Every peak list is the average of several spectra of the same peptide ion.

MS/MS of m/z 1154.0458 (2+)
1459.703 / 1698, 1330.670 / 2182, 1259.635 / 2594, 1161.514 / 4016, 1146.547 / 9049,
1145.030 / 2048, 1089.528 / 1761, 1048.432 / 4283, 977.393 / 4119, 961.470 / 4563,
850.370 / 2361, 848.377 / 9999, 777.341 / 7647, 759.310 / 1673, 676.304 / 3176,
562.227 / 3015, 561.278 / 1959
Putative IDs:
- VMAMESQAEALGQLATDDLEGK	99%
Modified residues: none
Molecular formula: C95H159N25O37S2
Calculated monoisotopic mass: 2306.0770 Da
Peak assignments: y(5) 561.278, y(6) 676.304, y(9) 961.470, y(10) 1089.528, y(11) 1146.547, y(12) 1259.635, y(13) 1330.670, b(5) 562.227, b(9) 977.393, b(10) 1048.432, b(11) 1161.514, b(7)-18 759.310, p-18^2 1145.030

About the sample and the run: Sample origin: Zea mays. The technique used to fragment the peptides was CID.